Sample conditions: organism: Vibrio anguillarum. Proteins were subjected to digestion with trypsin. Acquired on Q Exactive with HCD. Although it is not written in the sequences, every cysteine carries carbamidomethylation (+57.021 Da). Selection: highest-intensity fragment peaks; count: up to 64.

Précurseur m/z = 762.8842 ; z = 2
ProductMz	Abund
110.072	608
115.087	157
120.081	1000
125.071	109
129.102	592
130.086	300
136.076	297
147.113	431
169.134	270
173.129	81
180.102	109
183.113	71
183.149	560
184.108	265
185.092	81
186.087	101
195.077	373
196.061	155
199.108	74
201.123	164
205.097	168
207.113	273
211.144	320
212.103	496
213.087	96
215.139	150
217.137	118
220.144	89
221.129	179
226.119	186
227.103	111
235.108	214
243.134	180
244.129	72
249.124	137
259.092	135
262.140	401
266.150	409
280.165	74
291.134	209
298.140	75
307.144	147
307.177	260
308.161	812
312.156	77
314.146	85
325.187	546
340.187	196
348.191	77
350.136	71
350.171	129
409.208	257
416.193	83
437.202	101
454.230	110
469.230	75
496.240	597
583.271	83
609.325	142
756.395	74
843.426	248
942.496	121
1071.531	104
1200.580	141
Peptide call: NPLEEVSFISFDK
Probability correct: 99%
PTMs: none
Molecular formula: C70H105N15O23
Calculated mass: 1523.7508 Da
Precursor mass error: +2.0 ppm
Explained intensity: 70%
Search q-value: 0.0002
Precursor neutral mass: 1523.754 Da
Order taken from the database: N1-P2
Peaks accounted for:
147.113 → y1 +K
262.140 → y2 +D
409.208 → y3 +F
496.240 → y4 +S
609.325 → y5 +I
756.395 → y6 +F
843.426 → y7 +S
942.496 → y8 +V
1071.531 → y9 +E
1200.580 → y10 +E
212.103 → b2 +NP
325.187 → b3 +L
454.230 → b4 +E
583.271 → b5 +E
129.102 → y1-18
130.086 → y1-17
244.129 → y2-18
195.077 → b2-17
307.177 → b3-18
308.161 → b3-17
437.202 → b4-17
184.108 → a2
173.129 → int. IS-28
183.113 → int. IS-18
183.149 → int. PL-28
201.123 → int. IS
207.113 → int. SF-28
211.144 → int. PL
215.139 → int. LE-28
235.108 → int. SF
243.134 → int. LE
259.092 → int. EE
340.187 → int. PLE
348.191 → int. SFI
350.136 → int. SFD
469.230 → int. PLEE
120.081 → Imm-F